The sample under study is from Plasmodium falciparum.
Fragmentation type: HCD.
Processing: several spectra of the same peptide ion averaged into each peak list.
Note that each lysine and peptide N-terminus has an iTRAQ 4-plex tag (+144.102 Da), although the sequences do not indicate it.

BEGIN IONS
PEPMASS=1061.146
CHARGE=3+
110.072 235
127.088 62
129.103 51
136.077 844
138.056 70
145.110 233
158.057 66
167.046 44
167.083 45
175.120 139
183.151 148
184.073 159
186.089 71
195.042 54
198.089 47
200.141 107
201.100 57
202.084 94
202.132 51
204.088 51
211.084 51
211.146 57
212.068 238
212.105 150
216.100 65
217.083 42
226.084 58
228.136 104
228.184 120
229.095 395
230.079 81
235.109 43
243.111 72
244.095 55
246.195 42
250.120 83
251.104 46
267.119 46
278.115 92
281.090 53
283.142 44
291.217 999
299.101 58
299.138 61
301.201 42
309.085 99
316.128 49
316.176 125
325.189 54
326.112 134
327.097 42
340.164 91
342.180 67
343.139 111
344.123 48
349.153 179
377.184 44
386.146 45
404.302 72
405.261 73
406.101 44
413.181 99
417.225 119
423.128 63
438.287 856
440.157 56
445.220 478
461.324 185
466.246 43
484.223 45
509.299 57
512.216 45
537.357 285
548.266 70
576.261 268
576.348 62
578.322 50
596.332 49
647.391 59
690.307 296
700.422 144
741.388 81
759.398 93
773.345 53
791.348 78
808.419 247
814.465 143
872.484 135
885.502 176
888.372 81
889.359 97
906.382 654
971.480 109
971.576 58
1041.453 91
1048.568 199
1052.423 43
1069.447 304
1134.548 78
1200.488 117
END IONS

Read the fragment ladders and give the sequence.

The 3+ precursor ion, m/z 1061.146, has neutral mass 3180.416 Da.

Start at 19.018 (water plus a proton) and follow the y series from the C-terminus:
y1 291.217: +272.199 = K(+144.10)
y2 438.287: +147.070 = F
y3 537.357: +99.070 = V
y4 700.422: +163.065 = Y
y5 814.465: +114.043 = N
y6 885.502: +71.037 = A
y7 1048.568: +163.066 = Y
Last y ion to whole peptide (MH+): 2132.86 = a gap that this step does not resolve

b series, reading in from the N-terminus, initial value a proton (1.007):
b1 202.132: +201.125 = G with the terminal +144.10
b2 316.176: +114.044 = N
b3 445.220: +129.044 = E
b4 576.261: +131.041 = M
b5 690.307: +114.046 = N
b6 791.348: +101.041 = T
b7 906.382: +115.034 = D
b8 1069.447: +163.065 = Y
b9 1200.488: +131.041 = M

Joining the ladders at b 1200.488 and y 1048.568: 933.37 = a gap that this step does not resolve

Sequence with mass gaps: GNEMNTDYM[933.37 Da]YANYVFK.

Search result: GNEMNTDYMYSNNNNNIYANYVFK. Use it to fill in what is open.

Gap 933.37 -> YSNNNNNI (933.394)
Whole peptide: calculated 3180.416 Da, measured 3180.416.

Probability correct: 99%
What each peak is: [(136.077, "Imm-Y"), (145.110, "cleaved tag"), (184.073, "int SN-18"), (186.089, "int AN"), (198.089, "int NT-18"), (200.141, "int NI-28"), (201.100, "int NN-28"), (202.084, "int SN"), (202.132, "b1"), (216.100, "int NT"), (217.083, "int TD"), (226.084, "int NE-18"), (228.136, "int NI"), (229.095, "int NN"), (235.109, "int YA"), (244.095, "int NE"), (250.120, "int NY-28"), (251.104, "int YS"), (278.115, "int NY"), (291.217, "y1"), (316.128, "int SNN"), (316.176, "b2"), (342.180, "int NNI"), (343.139, "int NNN"), (349.153, "int YAN"), (377.184, "int NYV"), (417.225, "a3"), (438.287, "y2"), (445.220, "b3"), (512.216, "int YANY"), (537.357, "y3"), (548.266, "a4"), (576.261, "b4"), (690.307, "b5"), (700.422, "y4"), (773.345, "b6-18"), (791.348, "b6"), (814.465, "y5"), (885.502, "y6"), (888.372, "b7-18"), (889.359, "b7-17"), (906.382, "b7"), (1041.453, "a8"), (1048.568, "y7"), (1052.423, "b8-17"), (1069.447, "b8"), (1200.488, "b9")]